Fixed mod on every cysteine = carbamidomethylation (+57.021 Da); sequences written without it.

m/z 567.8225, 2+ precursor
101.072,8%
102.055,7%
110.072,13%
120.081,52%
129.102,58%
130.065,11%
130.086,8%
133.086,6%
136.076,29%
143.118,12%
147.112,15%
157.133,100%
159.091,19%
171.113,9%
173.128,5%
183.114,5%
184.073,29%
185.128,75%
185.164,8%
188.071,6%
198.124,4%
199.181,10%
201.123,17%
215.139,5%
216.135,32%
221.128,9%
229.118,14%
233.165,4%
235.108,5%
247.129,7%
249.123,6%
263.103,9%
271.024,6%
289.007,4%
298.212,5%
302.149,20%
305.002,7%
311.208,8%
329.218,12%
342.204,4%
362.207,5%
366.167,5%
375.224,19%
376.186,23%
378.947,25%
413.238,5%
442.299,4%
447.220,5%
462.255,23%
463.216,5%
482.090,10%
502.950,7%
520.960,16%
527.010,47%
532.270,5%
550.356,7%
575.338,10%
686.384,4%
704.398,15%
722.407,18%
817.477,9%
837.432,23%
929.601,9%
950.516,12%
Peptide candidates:
  ALLDFLSKLD (prob. 0.99)
Mods: none
Chemical formula: C53H87N11O16
Calculated monoisotopic mass: 1133.6332 Da
Precursor mass error: -2.4 ppm
Share of listed intensity explained: 44%
Cleavages seen: 7 of 9
Species: Danio rerio
Observed mass: 1133.630 Da
Residues whose order the peaks leave open: A1-L2, L9-D10
Annotation: 120.081 is Imm-F; 157.133 is a2; 185.128 is b2; 229.118 is y2-18; 247.129 is y2; 298.212 is b3; 311.208 is internal LSK-18; 329.218 is internal LSK; 342.204 is internal LLD; 375.224 is y3; 376.186 is internal LDF; 413.238 is b4; 442.299 is internal LSKL; 462.255 is y4; 463.216 is internal DFLS; 575.338 is y5; 704.398 is y6-18; 722.407 is y6; 837.432 is y7; 950.516 is y8

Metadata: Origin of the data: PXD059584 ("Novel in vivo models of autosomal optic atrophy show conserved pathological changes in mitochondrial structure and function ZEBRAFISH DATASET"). The sample was sourced from Danio rerio. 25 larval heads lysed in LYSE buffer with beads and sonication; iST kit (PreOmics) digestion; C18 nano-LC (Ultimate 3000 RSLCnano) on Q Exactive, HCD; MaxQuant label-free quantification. Enzymatic digestion was performed using trypsin. Source instrument: Q Exactive. The software merged each recognised isotope cluster into one peak at charge 1.